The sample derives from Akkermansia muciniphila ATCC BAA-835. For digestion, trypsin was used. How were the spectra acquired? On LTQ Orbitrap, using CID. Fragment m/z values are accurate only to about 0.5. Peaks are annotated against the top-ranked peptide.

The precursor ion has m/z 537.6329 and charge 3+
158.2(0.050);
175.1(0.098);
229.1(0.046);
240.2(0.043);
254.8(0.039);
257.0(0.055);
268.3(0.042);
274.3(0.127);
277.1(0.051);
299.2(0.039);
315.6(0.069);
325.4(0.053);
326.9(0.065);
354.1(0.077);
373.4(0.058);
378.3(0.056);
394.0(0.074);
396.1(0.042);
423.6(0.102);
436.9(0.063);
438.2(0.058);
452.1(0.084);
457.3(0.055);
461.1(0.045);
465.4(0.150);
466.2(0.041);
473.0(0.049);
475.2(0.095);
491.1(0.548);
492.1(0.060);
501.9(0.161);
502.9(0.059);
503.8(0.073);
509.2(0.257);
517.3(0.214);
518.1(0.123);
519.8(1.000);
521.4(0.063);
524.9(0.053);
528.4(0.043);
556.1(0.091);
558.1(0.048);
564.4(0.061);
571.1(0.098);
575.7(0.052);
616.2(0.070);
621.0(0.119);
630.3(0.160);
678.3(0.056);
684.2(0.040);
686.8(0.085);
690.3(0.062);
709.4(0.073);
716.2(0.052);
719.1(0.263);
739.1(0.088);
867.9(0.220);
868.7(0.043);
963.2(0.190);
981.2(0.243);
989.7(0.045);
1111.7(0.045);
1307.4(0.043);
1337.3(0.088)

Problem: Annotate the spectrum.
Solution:
- y1 +R, 175.1
- y2 +V, 274.3
- y4 +DQ, 517.3
- y5 +I, 630.3
- y5++, 315.6
- y7++ +EL, 436.9
- b2 +LY, 277.1
- b8, 981.2
- b8++, 491.1
- b12++, 719.1
- y2-NH3, 257.0
- y8-H2O++, 509.2

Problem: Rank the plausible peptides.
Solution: LYSIVYELIDQVR - almost certain, 99%

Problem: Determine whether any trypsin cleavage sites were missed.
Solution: No missed sites.

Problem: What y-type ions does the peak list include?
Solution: y1, y2, y4, y5 and y7.